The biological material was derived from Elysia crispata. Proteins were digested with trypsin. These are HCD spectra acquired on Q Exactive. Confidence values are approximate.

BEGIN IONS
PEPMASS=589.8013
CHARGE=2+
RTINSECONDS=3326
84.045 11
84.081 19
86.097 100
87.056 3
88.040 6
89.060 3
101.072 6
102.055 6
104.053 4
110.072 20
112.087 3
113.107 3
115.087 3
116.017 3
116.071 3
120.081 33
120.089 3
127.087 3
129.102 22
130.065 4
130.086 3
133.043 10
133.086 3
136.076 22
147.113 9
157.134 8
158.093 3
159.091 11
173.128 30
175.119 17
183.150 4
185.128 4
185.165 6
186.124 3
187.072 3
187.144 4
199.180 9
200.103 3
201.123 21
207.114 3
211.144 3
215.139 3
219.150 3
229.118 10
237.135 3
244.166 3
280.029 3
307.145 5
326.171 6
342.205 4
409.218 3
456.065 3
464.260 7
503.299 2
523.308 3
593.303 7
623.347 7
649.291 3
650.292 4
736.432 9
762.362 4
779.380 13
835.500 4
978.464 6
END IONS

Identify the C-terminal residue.
Residue: arginine (R).

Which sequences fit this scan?
SIAQWEAAFR
Est. probability: 0.99
Could also be: none

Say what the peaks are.
y1 +R 175.119, y4 +AAF 464.260, y5 +E 593.303, y6 +W 779.380, b2 +SI 201.123, y1-NH3 158.093, a2 173.128, a3 244.166, int IA-CO 157.134, int IA 185.128, int AQ 200.103, immonium E-H2O 84.045, immonium L/I 86.097, immonium Q 101.072, immonium E 102.055, immonium R-NH3 112.087, immonium F 120.081, immonium W 159.091

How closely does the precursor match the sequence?
Calculated m/z 589.8013 implies an error of 0.0 ppm.

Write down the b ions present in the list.
b2.

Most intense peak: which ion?
Ion: immonium L/I. m/z: 86.097. Corresponds to the immonium ion of leucine or isoleucine.

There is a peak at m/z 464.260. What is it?
That's y4 at m/z 464.260, in other words the last 4 residues (AAFR), charge 1+.